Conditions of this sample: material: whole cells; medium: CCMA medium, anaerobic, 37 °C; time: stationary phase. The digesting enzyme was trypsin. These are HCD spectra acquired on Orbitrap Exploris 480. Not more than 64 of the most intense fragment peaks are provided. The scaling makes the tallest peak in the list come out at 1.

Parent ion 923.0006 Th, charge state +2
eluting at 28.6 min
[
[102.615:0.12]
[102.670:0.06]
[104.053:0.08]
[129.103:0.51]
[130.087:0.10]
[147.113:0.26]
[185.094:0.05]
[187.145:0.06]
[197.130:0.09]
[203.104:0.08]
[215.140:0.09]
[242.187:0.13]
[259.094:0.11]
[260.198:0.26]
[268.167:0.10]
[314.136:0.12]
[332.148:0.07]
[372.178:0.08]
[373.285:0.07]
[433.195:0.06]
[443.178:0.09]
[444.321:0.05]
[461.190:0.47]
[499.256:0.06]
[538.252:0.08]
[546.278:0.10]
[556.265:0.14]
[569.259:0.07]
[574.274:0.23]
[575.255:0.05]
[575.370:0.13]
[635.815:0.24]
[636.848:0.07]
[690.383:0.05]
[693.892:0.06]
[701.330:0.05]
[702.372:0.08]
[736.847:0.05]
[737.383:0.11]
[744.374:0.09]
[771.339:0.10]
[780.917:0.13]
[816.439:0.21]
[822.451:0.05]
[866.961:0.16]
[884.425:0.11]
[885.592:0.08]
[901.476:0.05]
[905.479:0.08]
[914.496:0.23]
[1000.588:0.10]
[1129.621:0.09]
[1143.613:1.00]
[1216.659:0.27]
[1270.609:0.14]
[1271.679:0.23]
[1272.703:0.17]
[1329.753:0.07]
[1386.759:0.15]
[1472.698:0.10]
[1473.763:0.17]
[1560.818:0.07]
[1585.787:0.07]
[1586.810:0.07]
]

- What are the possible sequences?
  TTEELKPENIDMAIIK
Assignment confidence: 90%
Alternatives: none

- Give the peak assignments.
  [(104.053, "M immonium"), (129.103, "y1-H2O"), (130.087, "y1-NH3"), (147.113, "y1"), (185.094, "b2-H2O"), (203.104, "b2"), (242.187, "y2-H2O"), (259.094, "int(EE)"), (260.198, "y2"), (314.136, "b3-H2O"), (332.148, "b3"), (372.178, "int(EEL)"), (373.285, "y3"), (433.195, "a4"), (443.178, "b4-H2O"), (444.321, "y4"), (461.190, "b4"), (546.278, "a5"), (556.265, "b5-H2O"), (569.259, "int(PENID)"), (574.274, "b5"), (635.815, "b11++"), (690.383, "y6"), (701.330, "b12++"), (702.372, "b6"), (736.847, "b13++"), (1143.613, "y10"), (1270.609, "b11"), (1472.698, "b13"), (1585.787, "b14")]

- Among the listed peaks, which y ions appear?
  y1, y2, y3, y4, y6 and y10.

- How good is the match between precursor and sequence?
  Taking 922.9873 as the calculated m/z, the error equals +14.4 ppm.